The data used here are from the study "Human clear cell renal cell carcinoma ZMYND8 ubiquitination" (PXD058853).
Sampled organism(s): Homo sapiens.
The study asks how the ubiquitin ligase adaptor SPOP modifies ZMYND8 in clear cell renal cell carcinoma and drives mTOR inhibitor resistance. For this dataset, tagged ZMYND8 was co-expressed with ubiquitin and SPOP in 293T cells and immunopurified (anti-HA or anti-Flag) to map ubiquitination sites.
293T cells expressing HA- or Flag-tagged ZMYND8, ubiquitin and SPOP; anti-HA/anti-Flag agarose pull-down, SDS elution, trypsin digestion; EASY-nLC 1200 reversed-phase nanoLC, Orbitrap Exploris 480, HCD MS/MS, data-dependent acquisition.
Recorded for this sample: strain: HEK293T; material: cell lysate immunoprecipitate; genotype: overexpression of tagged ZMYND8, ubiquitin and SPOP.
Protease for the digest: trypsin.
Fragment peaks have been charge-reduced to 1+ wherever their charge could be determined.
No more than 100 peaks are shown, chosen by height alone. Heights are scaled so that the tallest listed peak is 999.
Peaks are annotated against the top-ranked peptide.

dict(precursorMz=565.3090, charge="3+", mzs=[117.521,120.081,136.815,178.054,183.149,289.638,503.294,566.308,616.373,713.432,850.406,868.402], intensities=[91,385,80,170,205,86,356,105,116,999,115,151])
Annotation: 503.294 y5, 616.373 y6, 713.432 y7, 868.402 b8, 850.406 b8-18
What it could be:
- PSPIQEESIPIALSGR - 0.90
Modifications: none | Intensity explained: 61% | Backbone bonds with an ion: 4 of 15 | Species: Homo sapiens | Measured neutral mass: 1692.905 Da | Order not fixed by the main ion series: P1-S8, A12-R16